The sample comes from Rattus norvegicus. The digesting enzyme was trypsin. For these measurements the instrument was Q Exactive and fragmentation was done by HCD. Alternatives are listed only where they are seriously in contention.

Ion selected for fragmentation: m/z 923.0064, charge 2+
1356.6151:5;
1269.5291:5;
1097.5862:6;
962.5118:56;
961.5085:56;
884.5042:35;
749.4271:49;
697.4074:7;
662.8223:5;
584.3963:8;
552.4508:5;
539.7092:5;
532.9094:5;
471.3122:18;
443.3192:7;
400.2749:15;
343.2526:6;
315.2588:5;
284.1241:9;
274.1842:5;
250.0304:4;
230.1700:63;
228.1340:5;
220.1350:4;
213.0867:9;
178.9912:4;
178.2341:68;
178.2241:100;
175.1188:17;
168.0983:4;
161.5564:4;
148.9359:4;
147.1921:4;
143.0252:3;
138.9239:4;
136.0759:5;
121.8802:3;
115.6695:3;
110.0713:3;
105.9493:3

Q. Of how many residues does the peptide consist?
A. The peptide has 15 residues.

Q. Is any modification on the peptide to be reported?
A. Yes, this peptide carries a TMT 6/10/11-plex tag on the N-terminus.

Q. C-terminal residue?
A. R (arginine).

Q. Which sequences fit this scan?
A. (tmt)-LGALQGDPDALNLYR
Reliability: confident

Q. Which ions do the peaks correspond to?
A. 230.17 intact tag, 962.51 y8+i, 961.51 y8, 749.43 y6, 884.50 b7, 471.31 b3, 175.12 y1, 400.27 b2, 284.12 int PDA, 584.40 b4, 443.32 a3, 343.25 b1, 315.26 a1, 136.08 imm Y